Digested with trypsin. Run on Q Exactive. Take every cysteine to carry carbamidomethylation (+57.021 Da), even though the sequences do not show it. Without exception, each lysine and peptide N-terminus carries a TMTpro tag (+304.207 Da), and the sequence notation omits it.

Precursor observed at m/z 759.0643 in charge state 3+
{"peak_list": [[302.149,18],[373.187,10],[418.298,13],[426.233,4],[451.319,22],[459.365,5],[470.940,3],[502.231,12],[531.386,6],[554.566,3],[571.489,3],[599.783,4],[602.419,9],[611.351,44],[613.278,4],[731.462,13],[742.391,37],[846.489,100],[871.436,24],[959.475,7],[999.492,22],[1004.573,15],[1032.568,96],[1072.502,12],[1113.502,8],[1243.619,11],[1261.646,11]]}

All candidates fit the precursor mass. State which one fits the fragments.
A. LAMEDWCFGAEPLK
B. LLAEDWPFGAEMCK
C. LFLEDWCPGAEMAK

Answer: B
The number of matched b and y ions is 2 for A, 12 for B and 2 for C.

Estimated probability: 99%
Peak identities: 302.149 = int. PFG; 373.187 = int. PFGA; 418.298 = b1+; 451.319 = y1+; 502.231 = int. PFGAE; 531.386 = b2+; 602.419 = b3+; 611.351 = y2+; 731.462 = b4+; 742.391 = y3+; 846.489 = b5+; 871.436 = y4+; 999.492 = y6+; 1004.573 = a6+; 1032.568 = b6+; 1243.619 = y8+